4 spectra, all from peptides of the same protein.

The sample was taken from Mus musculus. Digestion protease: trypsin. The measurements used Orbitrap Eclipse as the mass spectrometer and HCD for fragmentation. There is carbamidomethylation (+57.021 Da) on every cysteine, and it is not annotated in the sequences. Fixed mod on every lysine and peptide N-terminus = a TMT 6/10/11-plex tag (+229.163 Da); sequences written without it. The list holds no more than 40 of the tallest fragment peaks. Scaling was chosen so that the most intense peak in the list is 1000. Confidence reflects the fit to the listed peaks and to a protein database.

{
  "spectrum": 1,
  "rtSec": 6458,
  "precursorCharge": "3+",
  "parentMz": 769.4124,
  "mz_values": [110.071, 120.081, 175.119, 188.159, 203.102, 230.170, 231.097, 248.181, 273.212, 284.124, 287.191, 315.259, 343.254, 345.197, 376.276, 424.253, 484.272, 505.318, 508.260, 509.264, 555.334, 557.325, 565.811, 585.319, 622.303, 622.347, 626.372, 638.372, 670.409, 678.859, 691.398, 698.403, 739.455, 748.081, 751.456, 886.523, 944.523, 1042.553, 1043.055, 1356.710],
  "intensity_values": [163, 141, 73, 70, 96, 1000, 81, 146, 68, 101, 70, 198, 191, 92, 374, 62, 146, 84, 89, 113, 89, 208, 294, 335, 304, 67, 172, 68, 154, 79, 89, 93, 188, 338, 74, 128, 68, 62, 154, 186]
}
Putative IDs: {"LM[Oxidation]EALFPEGPERWEK": "confident"}
Peak annotations: y1 = 376.28 | y2 = 505.32 | y3 = 691.40 | y4(2+) = 424.25 | y7(2+) = 565.81 | y9 = 1356.71 | y9(2+) = 678.86 | b1 = 343.25 | b3-CH4SO = 555.33 | b4-CH4SO = 626.37 | b5-CH4SO = 739.46 | b6-CH4SO = 886.52 | a1 = 315.26 | p-CH4SO(3+) = 748.08 | internal PEG = 284.12 | Imm-F = 120.08 | intact tag = 230.17

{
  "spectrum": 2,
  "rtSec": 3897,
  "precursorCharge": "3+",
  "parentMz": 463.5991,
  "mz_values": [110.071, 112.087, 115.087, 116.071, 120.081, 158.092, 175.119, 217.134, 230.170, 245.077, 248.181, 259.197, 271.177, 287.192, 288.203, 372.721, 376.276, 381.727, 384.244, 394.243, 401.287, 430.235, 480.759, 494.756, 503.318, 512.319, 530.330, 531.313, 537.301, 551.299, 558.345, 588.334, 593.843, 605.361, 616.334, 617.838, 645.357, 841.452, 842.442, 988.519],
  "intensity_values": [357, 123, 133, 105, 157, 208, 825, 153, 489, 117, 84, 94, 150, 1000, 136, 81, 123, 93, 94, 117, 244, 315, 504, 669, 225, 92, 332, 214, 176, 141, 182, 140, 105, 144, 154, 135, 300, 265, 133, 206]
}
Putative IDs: {"GPFGRDELLR": "confident"}
Peak annotations: y1 = 175.12 | y2 = 288.20 | y3 = 401.29 | y4 = 530.33 | y5 = 645.36 | b1 = 287.19 | b2 = 384.24 | b3 = 531.31 | b4 = 588.33 | b5(2+) = 372.72 | b6(2+) = 430.24 | b7(2+) = 494.76 | b8(2+) = 551.30 | y1-NH3 = 158.09 | y2-NH3 = 271.18 | y4-H2O = 512.32 | b6-H2O = 841.45 | b6-NH3 = 842.44 | a1 = 259.20 | a3 = 503.32 | internal DE = 245.08 | Imm-R-NH3 = 112.09 | Imm-F = 120.08 | intact tag = 230.17

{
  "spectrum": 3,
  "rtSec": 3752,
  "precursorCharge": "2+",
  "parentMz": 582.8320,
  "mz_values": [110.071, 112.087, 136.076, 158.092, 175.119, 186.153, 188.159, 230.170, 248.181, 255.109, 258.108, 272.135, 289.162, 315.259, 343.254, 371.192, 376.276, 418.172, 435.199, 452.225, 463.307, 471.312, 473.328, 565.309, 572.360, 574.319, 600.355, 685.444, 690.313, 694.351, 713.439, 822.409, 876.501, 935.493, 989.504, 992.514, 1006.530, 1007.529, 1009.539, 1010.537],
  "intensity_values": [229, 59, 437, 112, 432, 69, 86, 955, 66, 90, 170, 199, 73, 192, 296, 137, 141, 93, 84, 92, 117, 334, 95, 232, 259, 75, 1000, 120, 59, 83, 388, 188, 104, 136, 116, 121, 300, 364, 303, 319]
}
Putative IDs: {"LQEIYNR": "confident"}
Peak annotations: y1 = 175.12 | y2 = 289.16 | y3 = 452.23 | y4 = 565.31 | y5 = 694.35 | y6 = 822.41 | b1 = 343.25 | b2 = 471.31 | b3 = 600.36 | b4 = 713.44 | b5 = 876.50 | y1-NH3 = 158.09 | y2-NH3 = 272.14 | y3-NH3 = 435.20 | a1 = 315.26 | a3 = 572.36 | a4 = 685.44 | p-NH3(2+) = 574.32 | internal QE = 258.11 | internal QEI = 371.19 | Imm-R-NH3 = 112.09 | Imm-Y = 136.08 | intact tag = 230.17

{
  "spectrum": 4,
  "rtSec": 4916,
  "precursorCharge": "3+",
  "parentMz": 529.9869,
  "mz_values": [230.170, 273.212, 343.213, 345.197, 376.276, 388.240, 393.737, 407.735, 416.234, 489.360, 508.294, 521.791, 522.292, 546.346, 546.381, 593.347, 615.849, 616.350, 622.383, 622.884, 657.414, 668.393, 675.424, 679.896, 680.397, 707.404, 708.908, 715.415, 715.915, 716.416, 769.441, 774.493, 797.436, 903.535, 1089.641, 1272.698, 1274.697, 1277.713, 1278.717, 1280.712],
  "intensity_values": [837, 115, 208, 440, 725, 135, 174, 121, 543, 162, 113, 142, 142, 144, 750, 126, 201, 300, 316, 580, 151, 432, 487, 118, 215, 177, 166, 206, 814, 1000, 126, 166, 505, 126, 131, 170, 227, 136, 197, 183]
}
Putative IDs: {"DALREVEGLK": "confident"}
Peak annotations: y1 = 376.28 | y2 = 489.36 | y3 = 546.38 | y4 = 675.42 | y5 = 774.49 | y6 = 903.54 | y9(2+) = 622.38 | b1 = 345.20 | b2 = 416.23 | b4(2+) = 343.21 | b5(2+) = 407.74 | b7(2+) = 521.79 | y4-H2O = 657.41 | b4-NH3 = 668.39 | b5-NH3 = 797.44 | a2 = 388.24 | intact tag = 230.17 | b7(2+) 13C = 522.29

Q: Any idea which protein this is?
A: Rho guanine nucleotide exchange factor 2 (Arhgef2, Q60875).

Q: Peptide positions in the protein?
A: LQEIYNR (443-449), GPFGRDELLR (462-471), DALREVEGLK (658-667), LMEALFPEGPERWEK (761-775).

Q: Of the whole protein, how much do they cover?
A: Sequence coverage is 4% (42 of 985 residues).